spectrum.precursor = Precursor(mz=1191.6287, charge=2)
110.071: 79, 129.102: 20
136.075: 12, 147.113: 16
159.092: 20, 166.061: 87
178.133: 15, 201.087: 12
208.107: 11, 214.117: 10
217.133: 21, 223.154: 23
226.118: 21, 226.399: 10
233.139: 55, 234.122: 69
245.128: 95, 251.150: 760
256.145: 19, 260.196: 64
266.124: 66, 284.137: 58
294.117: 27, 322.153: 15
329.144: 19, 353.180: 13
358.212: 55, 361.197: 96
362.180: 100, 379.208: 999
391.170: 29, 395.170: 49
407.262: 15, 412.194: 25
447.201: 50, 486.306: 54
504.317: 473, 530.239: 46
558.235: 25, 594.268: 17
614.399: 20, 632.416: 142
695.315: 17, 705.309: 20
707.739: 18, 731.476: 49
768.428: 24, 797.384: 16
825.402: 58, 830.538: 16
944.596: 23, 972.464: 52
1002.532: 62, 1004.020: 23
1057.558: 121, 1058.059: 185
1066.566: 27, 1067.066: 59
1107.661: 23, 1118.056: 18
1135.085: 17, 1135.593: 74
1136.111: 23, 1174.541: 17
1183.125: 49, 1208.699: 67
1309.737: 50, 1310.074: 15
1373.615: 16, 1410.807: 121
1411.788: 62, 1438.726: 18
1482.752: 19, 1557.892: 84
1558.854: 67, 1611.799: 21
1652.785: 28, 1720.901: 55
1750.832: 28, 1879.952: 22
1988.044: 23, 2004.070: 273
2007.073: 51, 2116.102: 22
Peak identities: 147.113 [y1], 260.196 [y2], 407.262 [y3], 504.317 [y4], 632.416 [y5], 731.476 [y6], 830.538 [y7], 944.596 [y8], 1107.661 [y9], 1208.699 [y10], 1309.737 [y11], 1410.807 [y12], 1557.892 [y13], 1720.901 [y14], 2004.070 [y16], 1002.532 [y16++], 1066.566 [y17++], 1135.085 [y18++], 251.150 [b2], 379.208 [b3], 825.402 [b6], 972.464 [b7], 1750.832 [b14], 129.102 [y1-H2O], 486.306 [y4-H2O], 1057.558 [y17-H2O++], 1058.059 [y17-NH3++], 233.139 [b2-H2O], 361.197 [b3-H2O], 362.180 [b3-NH3], 223.154 [a2], 1183.125 [precursor-NH3++], 214.117 [NV internal], 217.133 [PF-CO internal], 226.118 [QP internal], 245.128 [PF internal], 256.145 [PW-CO internal], 266.124 [HQ internal], 284.137 [PW internal], 358.212 [PFL internal], 412.194 [QPW internal], 447.201 [PWY internal], 594.268 [PWYF internal], 695.315 [PWYFT internal], 110.071 [immonium H], 136.075 [immonium Y], 159.092 [immonium W], 1067.066 [y17++ M+1]
Call: IHQPWYFTTTYNVVKPFLK
Chance of being right: 99%
PTMs: none | Chemical formula: C118H168N26O27 | Share of listed intensity explained: 82% | Protein match: Retinaldehyde-binding protein 1 (RLBP1, P12271) | Precursor neutral mass: 2381.243 Da

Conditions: This one is from Homo sapiens. Ions fragmented via HCD.